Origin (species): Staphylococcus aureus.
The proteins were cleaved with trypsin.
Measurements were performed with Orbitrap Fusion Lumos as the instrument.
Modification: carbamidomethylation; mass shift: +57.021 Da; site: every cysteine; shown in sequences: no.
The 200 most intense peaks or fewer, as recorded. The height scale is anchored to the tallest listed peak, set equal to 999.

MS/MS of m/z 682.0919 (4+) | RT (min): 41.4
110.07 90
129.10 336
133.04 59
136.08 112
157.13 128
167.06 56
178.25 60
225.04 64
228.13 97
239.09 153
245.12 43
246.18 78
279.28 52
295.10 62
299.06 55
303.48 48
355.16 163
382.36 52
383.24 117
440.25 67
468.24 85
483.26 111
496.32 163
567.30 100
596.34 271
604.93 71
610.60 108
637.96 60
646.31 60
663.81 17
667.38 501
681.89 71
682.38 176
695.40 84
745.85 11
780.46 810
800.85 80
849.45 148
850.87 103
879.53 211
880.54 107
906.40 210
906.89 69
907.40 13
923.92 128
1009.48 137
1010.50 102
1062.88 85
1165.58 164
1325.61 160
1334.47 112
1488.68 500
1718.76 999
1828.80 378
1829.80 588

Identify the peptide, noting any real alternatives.
ALKPGEALVQTEYCGVCHTDLHVK (firm)

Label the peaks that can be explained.
Imm-H = 110.07, y1-H2O = 129.10, Imm-C(cam) = 133.04, Imm-Y = 136.08, a2 = 157.13, int(VQ) = 228.13, y2 = 246.18, int(PGEA) = 355.16, y3 = 383.24, int(PGEAL) = 468.24, y4 = 496.32, b6 = 596.34, b7 = 667.38, b8 = 780.46, y13-NH3²⁺ = 800.85, y7 = 849.45, y14-H2O²⁺ = 850.87, b9 = 879.53, y15²⁺ = 923.92, y8 = 1009.48, y10 = 1165.58, y11 = 1325.61, y12 = 1488.68, y14 = 1718.76, y15-H2O = 1828.80, y15-NH3 = 1829.80

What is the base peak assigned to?
At m/z 1718.76 the ion is y14, which denotes the last 14 residues (TEYCGVCHTDLHVK), charge 1+.

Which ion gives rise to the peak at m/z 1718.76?
What appears at m/z 1718.76 is y14, namely the last 14 residues (TEYCGVCHTDLHVK), charge 1+.

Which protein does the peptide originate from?
Alcohol dehydrogenase (adh, Q99W07), residues 21 to 44.